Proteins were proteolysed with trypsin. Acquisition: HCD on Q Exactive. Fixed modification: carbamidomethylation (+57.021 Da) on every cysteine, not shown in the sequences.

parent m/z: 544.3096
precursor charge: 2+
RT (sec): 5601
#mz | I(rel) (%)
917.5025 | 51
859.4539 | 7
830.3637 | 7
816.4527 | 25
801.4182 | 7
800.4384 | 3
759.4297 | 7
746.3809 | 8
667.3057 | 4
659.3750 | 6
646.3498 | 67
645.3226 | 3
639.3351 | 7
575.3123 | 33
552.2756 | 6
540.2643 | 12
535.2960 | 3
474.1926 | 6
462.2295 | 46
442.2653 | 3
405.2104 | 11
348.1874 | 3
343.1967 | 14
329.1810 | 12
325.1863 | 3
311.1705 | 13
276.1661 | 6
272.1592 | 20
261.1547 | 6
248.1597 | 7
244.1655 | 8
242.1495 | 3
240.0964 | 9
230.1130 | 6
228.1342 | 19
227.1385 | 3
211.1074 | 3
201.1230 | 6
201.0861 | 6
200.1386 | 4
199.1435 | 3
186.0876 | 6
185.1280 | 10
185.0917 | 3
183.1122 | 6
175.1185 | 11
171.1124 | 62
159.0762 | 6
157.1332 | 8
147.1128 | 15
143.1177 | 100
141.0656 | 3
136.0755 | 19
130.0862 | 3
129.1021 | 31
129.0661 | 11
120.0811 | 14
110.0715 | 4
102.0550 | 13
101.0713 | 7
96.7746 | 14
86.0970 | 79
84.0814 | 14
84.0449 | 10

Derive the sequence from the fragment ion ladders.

The precursor is at m/z 544.3096, its charge is 2+, and its neutral mass is 1086.605 Da.

y ladder, starting at 19.018 for water plus a proton, read from the C-terminus:
y1 147.1128: +128.0950 = K
y2 261.1547: +114.0419 = N
y3 348.1874: +87.0327 = S
y4 405.2104: +57.0230 = G
y5 462.2295: +57.0191 = G
y6 575.3123: +113.0828 = L/I
y7 646.3498: +71.0375 = A
y8 759.4297: +113.0799 = L/I
y9 816.4527: +57.0230 = G
y10 917.5025: +101.0498 = T
Step from the last y ion to MH+: 170.11 = a gap that may be A + V, or G + L/I (this step gives no order)

Here is the b series, read from the N-terminus and starting from a proton (1.007):
b2 171.1124: +170.1051 = a gap that may be A + V, or G + L/I (this step gives no order)
b3 272.1592: +101.0468 = T
b4 329.1810: +57.0218 = G
b5 442.2653: +113.0843 = L/I

Result: [170.1051]TGLALGGSNK, incomplete where a mass is shown. Leu and Ile weigh the same, so both are written L.

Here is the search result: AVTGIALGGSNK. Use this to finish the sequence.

Gap 170.1051 -> AV (170.106)
Peptide mass: 1086.603 Da (calculated).

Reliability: 0.99
Interpreted peaks:
* 84.0814 = imm K-NH3
* 86.0970 = imm L/I
* 129.1021 = y1-H2O
* 130.0862 = y1-NH3
* 141.0656 = TG-H2O internal
* 143.1177 = a2
* 147.1128 = y1
* 157.1332 = IA-CO internal
* 159.0762 = TG internal
* 171.1124 = b2
* 183.1122 = VT-H2O internal
* 185.1280 = IA internal
* 201.1230 = VT internal
* 228.1342 = LGG internal
* 242.1495 = GIA internal
* 244.1655 = a3
* 261.1547 = y2
* 272.1592 = b3
* 311.1705 = b4-H2O
* 329.1810 = b4
* 343.1967 = TGIA internal
* 348.1874 = y3
* 405.2104 = y4
* 442.2653 = b5
* 462.2295 = y5
* 575.3123 = y6
* 646.3498 = y7
* 759.4297 = y8
* 816.4527 = y9
* 917.5025 = y10